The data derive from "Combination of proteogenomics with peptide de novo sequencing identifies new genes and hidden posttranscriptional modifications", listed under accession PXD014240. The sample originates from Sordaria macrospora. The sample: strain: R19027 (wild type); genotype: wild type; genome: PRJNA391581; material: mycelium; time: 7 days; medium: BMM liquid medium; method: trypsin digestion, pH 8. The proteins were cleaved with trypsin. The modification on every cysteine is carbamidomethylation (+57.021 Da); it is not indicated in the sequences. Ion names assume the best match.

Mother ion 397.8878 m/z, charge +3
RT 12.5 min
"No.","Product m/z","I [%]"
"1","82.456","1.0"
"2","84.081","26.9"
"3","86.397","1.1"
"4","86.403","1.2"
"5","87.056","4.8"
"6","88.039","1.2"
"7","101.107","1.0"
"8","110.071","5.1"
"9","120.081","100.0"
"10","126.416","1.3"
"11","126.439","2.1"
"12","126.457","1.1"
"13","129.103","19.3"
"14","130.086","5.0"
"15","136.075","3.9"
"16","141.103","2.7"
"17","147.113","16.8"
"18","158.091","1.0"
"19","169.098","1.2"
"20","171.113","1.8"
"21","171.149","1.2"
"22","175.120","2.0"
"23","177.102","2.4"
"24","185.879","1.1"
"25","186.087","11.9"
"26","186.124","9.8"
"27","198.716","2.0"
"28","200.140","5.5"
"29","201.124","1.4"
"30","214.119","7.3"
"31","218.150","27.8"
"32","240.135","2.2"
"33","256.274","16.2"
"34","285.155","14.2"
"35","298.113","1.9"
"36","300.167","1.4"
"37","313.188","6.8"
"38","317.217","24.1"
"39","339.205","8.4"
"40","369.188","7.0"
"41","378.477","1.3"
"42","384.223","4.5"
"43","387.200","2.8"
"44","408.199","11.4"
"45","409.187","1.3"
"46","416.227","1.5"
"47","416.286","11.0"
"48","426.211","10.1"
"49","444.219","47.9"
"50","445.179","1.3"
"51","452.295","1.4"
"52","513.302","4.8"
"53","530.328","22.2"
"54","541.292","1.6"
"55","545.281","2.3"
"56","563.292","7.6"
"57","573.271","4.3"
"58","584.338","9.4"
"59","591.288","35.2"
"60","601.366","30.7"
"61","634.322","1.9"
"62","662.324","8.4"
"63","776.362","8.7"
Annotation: {"immonium K-NH3": 84.081, "immonium N": 87.056, "a1": 101.107, "immonium F": 120.081, "y1-H2O": 129.103, "y1-NH3": 130.086, "y1": 147.113, "internal AN-CO": 158.091, "b2-NH3": 169.098, "internal VA": 171.113, "internal AN": 186.087, "b2": 186.124, "y2-H2O": 200.140, "y2-NH3": 201.124, "internal NV": 214.119, "y2": 218.150, "internal ANV": 285.155, "b4": 300.167, "internal NVV": 313.188, "y3": 317.217, "b5-H2O": 369.188, "internal ANVV": 384.223, "b5": 387.200, "a6": 416.227, "y4": 416.286, "b6-H2O": 426.211, "b6": 444.219, "y5-NH3": 513.302, "y5": 530.328, "a7": 563.292, "b7-H2O": 573.271, "y6-NH3": 584.338, "b7": 591.288, "y6": 601.366, "b8": 662.324, "b9": 776.362}
Best hit: KGGGSGFANVVAK, probability 99%
Mods: none
Elemental formula: C52H86N16O16
Mass error: +0.7 ppm
Share of listed intensity explained: 86%
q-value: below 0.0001
Source protein: Protein kinase domain-containing protein (SMACR_05352, A0A8S9A0C6)
Position in protein: 756-768
Taxon: Sordaria macrospora
Measured neutral mass: 1190.642 Da